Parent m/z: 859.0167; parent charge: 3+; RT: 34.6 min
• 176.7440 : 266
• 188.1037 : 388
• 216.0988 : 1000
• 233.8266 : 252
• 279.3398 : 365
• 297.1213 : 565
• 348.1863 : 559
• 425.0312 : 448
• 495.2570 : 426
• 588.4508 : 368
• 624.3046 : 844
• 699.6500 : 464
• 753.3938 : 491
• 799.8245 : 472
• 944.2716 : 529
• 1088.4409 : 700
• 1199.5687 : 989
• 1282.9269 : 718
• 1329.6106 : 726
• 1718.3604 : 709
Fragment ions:
348.1863  y3
495.2570  y4
624.3046  y5
1199.5687  y10
216.0988  b2
188.1037  a2
Leading candidate: NTANDGGDEDEEEGENFKEFSNK
Posterior probability: 60%
Precursor neutral mass: 2574.028 Da

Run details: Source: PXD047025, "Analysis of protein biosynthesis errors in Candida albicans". Organism: Candida albicans. Recorded for this sample: strain: T0; genotype: wild type; material: cells; medium: YPD; time: exponential phase (OD 1.0-1.5). The protein sample was treated with trypsin for digestion. Which instrument? Q Exactive.